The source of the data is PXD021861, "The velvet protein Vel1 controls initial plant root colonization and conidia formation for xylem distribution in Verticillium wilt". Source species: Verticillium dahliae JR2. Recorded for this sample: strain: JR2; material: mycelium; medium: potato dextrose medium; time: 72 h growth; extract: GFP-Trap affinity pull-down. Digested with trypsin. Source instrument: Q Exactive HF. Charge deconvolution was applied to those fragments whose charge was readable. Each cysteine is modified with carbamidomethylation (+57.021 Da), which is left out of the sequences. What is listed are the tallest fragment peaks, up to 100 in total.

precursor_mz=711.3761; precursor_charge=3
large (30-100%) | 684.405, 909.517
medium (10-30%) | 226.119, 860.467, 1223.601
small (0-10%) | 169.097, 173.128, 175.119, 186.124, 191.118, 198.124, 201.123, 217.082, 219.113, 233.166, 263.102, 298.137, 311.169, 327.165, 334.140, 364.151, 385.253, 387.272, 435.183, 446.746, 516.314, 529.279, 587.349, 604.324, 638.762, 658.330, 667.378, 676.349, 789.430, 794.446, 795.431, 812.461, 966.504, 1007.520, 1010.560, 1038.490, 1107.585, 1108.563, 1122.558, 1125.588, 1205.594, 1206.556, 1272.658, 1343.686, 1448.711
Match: GKGQGTFIAFDTPQPAELVR
Posterior probability: 0.99
Modified residues: none | Chemical formula: C96H150N26O29 | Mass error: +0.1 ppm | Intensity explained: 93% | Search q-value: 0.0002 | Protein: 4-aminobutyrate aminotransferase (BJF96_g9582, A0A2J8CPC2) | Order taken from the database: G1-K2, G3-T6, L18-V19
Fragment matches:
169.097,b2-NH3+
175.119,y1+
186.124,b2+
191.118,int AF-CO
217.082,int DT
219.113,int AF
226.119,b3-NH3+
263.102,int FD
298.137,int PAE
327.165,int TPQ
334.140,int AFD
364.151,int FDT
387.272,y3+
446.746,y8-NH3++
516.314,y4+
529.279,b6+
587.349,y5+
658.330,b7-H2O+
667.378,y6-NH3+
676.349,b7+
684.405,y6+
789.430,b8+
794.446,y7-H2O+
795.431,y7-NH3+
812.461,y7+
860.467,b9+
909.517,y8+
1007.520,b10+
1010.560,y9+
1107.585,y10-H2O+
1108.563,y10-NH3+
1122.558,b11+
1125.588,y10+
1205.594,b12-H2O+
1206.556,b12-NH3+
1223.601,b12+
1272.658,y11+
1343.686,y12+
1448.711,b14+